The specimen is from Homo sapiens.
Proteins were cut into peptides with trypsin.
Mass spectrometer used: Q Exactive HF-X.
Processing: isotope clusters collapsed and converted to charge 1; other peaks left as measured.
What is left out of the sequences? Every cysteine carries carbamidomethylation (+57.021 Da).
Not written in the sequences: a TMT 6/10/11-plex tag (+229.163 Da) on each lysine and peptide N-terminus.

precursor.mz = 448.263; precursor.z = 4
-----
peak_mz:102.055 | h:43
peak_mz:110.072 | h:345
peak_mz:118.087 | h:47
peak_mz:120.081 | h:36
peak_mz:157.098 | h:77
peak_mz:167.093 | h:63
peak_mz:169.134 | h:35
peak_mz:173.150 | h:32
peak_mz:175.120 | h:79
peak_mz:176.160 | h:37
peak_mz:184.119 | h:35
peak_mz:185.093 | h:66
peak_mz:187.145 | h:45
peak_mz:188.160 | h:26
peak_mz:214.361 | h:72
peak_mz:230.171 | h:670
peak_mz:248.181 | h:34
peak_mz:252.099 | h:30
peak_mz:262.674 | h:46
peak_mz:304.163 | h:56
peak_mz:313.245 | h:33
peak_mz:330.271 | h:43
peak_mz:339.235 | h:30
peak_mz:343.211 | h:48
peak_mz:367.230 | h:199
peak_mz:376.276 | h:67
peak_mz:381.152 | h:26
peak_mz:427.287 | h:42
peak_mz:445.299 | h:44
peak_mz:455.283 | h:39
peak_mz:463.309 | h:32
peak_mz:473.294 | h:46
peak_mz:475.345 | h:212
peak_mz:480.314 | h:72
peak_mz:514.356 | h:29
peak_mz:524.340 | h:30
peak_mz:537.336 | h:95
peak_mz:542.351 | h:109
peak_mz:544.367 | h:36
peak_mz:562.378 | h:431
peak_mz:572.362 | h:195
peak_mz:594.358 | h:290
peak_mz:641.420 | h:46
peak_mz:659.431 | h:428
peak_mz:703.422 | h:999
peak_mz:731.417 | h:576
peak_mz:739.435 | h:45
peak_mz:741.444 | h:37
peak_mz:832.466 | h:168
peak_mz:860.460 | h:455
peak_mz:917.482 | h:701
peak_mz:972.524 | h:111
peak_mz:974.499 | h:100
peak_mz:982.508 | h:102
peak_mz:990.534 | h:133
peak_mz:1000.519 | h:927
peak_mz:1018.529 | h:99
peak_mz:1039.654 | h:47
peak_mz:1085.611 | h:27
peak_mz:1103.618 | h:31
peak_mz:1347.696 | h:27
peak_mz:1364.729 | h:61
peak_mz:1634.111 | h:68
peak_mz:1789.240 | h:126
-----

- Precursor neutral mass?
  1789.023 Da, from (m/z − 1.00728) × 4.

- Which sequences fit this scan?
  HLGGHEGTIPSKV
ID confidence: 0.99

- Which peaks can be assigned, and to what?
  118.087,y1+
475.345,y2+
562.378,y3+
659.431,y4+
367.230,b1+
184.119,b1++
480.314,b2+
537.336,b3+
594.358,b4+
731.417,b5+
860.460,b6+
917.482,b7+
1018.529,b8+
544.367,y3-H2O+
641.420,y4-H2O+
1000.519,b8-H2O+
339.235,a1+
703.422,a5+
832.466,a6+
990.534,a8+
157.098,int PS-CO
185.093,int PS
381.152,int GGHE
427.287,int SK-H2O
445.299,int SK
524.340,int PSK-H2O
542.351,int PSK
102.055,Imm-E
110.072,Imm-H
230.171,cleaved tag

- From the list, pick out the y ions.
  y1, y2, y3 and y4.